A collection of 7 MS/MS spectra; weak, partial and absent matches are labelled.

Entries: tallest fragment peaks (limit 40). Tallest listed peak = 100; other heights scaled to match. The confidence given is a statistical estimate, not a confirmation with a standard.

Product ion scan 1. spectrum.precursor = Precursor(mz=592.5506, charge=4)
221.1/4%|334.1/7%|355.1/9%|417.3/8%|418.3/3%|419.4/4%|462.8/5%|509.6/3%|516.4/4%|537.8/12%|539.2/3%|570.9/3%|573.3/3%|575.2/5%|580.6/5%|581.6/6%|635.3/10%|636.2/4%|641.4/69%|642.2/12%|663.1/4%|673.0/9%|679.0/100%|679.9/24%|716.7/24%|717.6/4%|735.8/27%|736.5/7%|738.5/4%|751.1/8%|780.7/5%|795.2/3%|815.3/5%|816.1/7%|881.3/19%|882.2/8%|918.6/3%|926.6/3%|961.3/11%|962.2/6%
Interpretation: YGIIC(cam)MEDLIHEIYTVGK(cam)R [0.70]
Ions assigned:
221.1: b2
334.1: b3
417.3: y3
418.3: y3 iso1
516.4: y4
580.6: y9 2+
641.4: y15 3+
679.0: y16 3+
716.7: y17 3+
735.8: y18 3+
751.1: y12 2+
881.3: y14 2+
926.6: b15 2+
961.3: y15 2+

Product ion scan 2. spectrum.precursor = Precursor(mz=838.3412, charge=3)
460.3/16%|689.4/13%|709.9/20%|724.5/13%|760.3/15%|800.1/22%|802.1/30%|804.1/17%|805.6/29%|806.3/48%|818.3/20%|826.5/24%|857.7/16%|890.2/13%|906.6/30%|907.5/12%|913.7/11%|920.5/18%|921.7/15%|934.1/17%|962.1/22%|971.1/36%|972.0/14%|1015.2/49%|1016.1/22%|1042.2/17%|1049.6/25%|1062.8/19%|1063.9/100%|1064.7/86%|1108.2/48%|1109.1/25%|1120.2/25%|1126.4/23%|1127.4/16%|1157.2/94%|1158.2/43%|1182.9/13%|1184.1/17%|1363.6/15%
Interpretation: AEGEWEDQEALDYFS(ph)DKESGK [0.50]; or AEGEWEDQEALDYFSDKES(ph)GK [0.35]
The site of the modification is ambiguous.
Ions assigned for the first candidate:
709.9: y17 3+
805.6: precursor-H3PO4 3+
857.7: y15-H3PO4 2+
906.6: y15 2+
962.1: y16-H2O 2+
971.1: y16 2+
1015.2: y17-H3PO4 2+
1062.8: b18-H3PO4 2+
1063.9: y17 2+
1108.2: y19-H3PO4 2+
1157.2: y19 2+
1184.1: b20 2+

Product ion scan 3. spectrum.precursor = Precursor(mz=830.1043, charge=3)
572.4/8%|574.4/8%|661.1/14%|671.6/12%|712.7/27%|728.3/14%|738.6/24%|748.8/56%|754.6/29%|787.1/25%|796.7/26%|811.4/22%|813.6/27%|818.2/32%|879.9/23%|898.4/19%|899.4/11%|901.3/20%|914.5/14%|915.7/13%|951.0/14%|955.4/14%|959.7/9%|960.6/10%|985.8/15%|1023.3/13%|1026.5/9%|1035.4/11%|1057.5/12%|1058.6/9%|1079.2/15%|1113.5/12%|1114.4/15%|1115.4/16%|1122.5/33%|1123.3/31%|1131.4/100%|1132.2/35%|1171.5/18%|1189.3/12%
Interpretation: (carb)-ALPDMEVVGLNFSSATTPELLLK [0.35]
Ions assigned:
813.6: y7
898.4: b8
899.4: b8 iso1
914.5: y8
955.4: b9
959.7: y18 2+
985.8: y9
1115.4: b21 2+
1131.4: y21 2+
1171.5: b22 2+

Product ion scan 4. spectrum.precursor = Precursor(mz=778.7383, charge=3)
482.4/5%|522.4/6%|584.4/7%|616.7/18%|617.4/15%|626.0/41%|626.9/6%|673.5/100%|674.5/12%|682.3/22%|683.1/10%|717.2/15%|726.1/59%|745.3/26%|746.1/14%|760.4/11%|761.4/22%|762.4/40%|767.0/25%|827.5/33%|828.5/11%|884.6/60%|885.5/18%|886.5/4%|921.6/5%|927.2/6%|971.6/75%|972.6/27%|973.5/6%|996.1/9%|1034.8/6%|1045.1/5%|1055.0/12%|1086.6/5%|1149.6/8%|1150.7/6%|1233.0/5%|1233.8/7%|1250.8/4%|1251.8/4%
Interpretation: (carb)-ALVAIGTHDLDTLSGPFTYTAK [0.25]
Ions assigned:
482.4: y4
626.0: b12 2+
673.5: b13-H2O 2+
682.3: b13 2+
717.2: b14-H2O 2+
726.1: b14 2+
827.5: y7
828.5: y7 iso1
884.6: y8
885.5: y8 iso1
921.6: b9
927.2: b18 2+
971.6: y9
972.6: y9 iso1
1034.8: b10
1045.1: y20-H2O 2+
1149.6: b11
1150.7: b11 iso1
1250.8: b12
1251.8: b12 iso1

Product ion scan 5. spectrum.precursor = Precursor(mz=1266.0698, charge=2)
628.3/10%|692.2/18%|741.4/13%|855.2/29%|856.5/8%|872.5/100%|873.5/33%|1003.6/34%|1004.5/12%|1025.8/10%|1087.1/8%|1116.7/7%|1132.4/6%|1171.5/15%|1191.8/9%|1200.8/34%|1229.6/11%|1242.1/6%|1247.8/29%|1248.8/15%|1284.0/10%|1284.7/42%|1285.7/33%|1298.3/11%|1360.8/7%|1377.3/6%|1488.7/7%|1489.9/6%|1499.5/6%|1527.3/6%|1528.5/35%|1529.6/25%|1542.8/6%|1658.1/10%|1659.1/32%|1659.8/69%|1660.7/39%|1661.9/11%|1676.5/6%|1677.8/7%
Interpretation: (carb)-DIEQYYSTQIDEMPMNVADLI [0.35]
Ions assigned:
692.2: b5
855.2: b6
872.5: y8
873.5: y8 iso1
1003.6: y9
1004.5: y9 iso1
1132.4: y10
1171.5: b9
1229.6: y11-H2O
1247.8: y11
1248.8: y11 iso1
1284.7: b10
1285.7: b10 iso1
1360.8: y12
1488.7: y13
1528.5: b12
1529.6: b12 iso1
1659.8: b13
1660.7: b13 iso1

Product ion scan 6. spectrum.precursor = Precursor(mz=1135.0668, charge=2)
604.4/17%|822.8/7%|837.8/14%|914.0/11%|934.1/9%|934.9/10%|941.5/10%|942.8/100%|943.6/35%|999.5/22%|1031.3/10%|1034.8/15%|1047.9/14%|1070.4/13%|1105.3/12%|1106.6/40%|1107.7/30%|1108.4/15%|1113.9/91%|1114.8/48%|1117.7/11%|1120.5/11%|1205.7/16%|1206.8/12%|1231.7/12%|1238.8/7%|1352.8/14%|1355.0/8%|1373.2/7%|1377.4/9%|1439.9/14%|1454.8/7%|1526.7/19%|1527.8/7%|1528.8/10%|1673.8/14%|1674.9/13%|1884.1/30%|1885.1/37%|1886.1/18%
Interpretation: (carb)-SAALPIFSSFVSNWDEATKR [0.75]
Ions assigned:
604.4: y5
837.8: y14 2+
942.8: y16 2+
999.5: y17 2+
1034.8: y18 2+
1070.4: y19 2+
1106.6: y9
1107.7: y9 iso1
1205.7: y10
1206.8: y10 iso1
1352.8: y11
1439.9: y12
1526.7: y13
1527.8: y13 iso1
1673.8: y14
1674.9: y14 iso1
1884.1: y16
1885.1: y16 iso1

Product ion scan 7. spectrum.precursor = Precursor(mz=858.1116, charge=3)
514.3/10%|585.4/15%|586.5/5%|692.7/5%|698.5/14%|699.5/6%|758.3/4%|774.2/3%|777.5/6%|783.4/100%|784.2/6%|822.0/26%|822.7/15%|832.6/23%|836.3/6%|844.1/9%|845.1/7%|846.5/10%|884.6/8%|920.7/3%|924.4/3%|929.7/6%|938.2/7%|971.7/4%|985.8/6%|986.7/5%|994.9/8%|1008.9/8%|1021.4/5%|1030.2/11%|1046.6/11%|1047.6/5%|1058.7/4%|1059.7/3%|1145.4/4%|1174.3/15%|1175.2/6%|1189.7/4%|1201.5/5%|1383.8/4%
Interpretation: (carb)-KIETFLNHYPVESSWIAPELR [0.25]; or K(carb)IETFLNHYPVESSWIAPELR [0.05]
The site of the modification is ambiguous.
Ions assigned for the first candidate:
514.3: y4
585.4: y5
586.5: y5 iso1
692.7: y12 2+
698.5: y6
699.5: y6 iso1
774.2: y13 2+
884.6: y7
938.2: b15 2+
971.7: y8
994.9: b16 2+
1058.7: y9
1189.7: b9
1201.5: y20 2+
1383.8: y12

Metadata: Species in the dataset: Homo sapiens and Mus musculus. Polysome or detergent-resistant aggregate proteins precipitated with methanol-chloroform, reduced, alkylated and trypsin digested in urea. Peptides were separated by nanoLC on a C18 EASY-Spray column and analysed by data-dependent MS/MS on a Q Exactive Plus or Orbitrap Elite. Cleavage enzyme: trypsin. MS2 resolution: low (0.5 m/z tolerance).